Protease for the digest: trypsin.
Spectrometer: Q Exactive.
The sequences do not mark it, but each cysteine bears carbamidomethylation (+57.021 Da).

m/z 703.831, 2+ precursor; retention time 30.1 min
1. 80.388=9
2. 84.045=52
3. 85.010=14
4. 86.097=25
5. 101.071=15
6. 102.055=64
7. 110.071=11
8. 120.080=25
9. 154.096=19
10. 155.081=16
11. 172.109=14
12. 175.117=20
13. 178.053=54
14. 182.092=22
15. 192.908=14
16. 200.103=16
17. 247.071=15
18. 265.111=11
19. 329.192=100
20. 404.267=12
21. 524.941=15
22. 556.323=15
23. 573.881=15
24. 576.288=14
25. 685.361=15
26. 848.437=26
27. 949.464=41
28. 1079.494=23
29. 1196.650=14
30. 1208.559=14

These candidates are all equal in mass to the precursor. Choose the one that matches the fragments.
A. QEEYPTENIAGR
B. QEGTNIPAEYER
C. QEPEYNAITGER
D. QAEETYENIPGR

D: QAEETYENIPGR. Matches (b and y ions) = 1 for A, 1 for B, 1 for C and 7 for D.

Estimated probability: 99%
Interpreted peaks:
imm E-H2O 84.045
imm L/I 86.097
a(1) 101.071
imm E 102.055
internal PG 155.081
a(2) 172.109
y(1) 175.117
b(2)-H2O 182.092
b(2) 200.103
y(3) 329.192
y(5) 556.323
y(6) 685.361
y(7) 848.437
y(8) 949.464